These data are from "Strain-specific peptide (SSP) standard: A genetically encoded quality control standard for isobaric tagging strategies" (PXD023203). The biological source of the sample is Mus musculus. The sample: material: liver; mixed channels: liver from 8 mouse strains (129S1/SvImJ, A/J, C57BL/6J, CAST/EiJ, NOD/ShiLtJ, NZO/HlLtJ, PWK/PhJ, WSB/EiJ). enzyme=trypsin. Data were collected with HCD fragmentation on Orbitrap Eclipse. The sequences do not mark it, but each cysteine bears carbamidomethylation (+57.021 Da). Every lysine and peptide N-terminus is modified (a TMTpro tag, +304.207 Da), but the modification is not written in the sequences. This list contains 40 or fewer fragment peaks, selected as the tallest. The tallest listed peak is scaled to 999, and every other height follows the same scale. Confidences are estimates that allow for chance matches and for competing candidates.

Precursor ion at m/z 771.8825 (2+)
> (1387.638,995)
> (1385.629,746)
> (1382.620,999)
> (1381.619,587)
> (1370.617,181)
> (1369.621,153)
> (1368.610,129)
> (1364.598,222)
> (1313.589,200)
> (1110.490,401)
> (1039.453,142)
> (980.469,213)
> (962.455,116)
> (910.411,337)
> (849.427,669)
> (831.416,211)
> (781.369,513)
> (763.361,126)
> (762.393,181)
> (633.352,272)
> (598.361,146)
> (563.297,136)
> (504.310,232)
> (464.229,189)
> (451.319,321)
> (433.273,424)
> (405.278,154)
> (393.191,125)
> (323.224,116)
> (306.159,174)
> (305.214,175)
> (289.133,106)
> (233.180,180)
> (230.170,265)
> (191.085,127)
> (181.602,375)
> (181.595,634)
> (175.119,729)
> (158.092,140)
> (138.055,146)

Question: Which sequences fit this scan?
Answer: QAEESMVASMR
Confidence: confident

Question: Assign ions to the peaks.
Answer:
- 158.092: y1-17
- 175.119: y1
- 289.133: y2-17
- 305.214: intact tag
- 306.159: y2
- 393.191: y3
- 405.278: a1
- 433.273: b1
- 464.229: y4
- 504.310: b2
- 563.297: y5
- 633.352: b3
- 762.393: b4
- 781.369: y7
- 831.416: b5-18
- 849.427: b5
- 910.411: y8
- 962.455: b6-18
- 980.469: b6
- 1039.453: y9
- 1110.490: y10

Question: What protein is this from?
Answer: ADP-ribosylation factor GTPase-activating protein 2 (Arfgap2, Q99K28), residues 264 to 274.

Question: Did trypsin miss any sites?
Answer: None present.

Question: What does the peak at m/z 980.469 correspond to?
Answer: The identity of the m/z 980.469 peak is b6: the first 6 residues (QAEESM), charge 1+.